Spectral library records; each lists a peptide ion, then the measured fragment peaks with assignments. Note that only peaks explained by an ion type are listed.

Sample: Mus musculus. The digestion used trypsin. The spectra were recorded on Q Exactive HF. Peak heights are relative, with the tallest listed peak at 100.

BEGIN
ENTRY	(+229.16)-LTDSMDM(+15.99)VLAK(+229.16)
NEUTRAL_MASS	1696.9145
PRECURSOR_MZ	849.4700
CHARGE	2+
Product m/z | relative abundance | assignment
:--- | :--- | :---
230.170 | 100 | intact tag
315.260 | 12 | a1+
343.254 | 15 | b1+
376.276 | 30 | y1+
444.302 | 5 | b2+
447.314 | 16 | y2+
559.329 | 27 | b3+
560.398 | 10 | y3+
561.297 | 1 | y8-H2O++
618.368 | 2 | a4+
646.361 | 9 | b4+
659.466 | 4 | y4+
742.505 | 10 | y5-CH4SO+
777.400 | 4 | b5+
817.470 | 19 | precursor-CH4SO++
857.525 | 3 | y6-CH4SO+
864.437 | 4 | a6+
892.429 | 24 | b6+
975.466 | 11 | b7-CH4SO+
988.572 | 2 | y7-CH4SO+
1039.465 | 1 | b7+
1074.537 | 8 | b8-CH4SO+
1075.602 | 1 | y8-CH4SO+
1076.609 | 1 | y8-CH4SO+ iso1
1187.612 | 4 | b9-CH4SO+
1291.679 | 4 | y10-CH4SO+
END
Reliability: 99%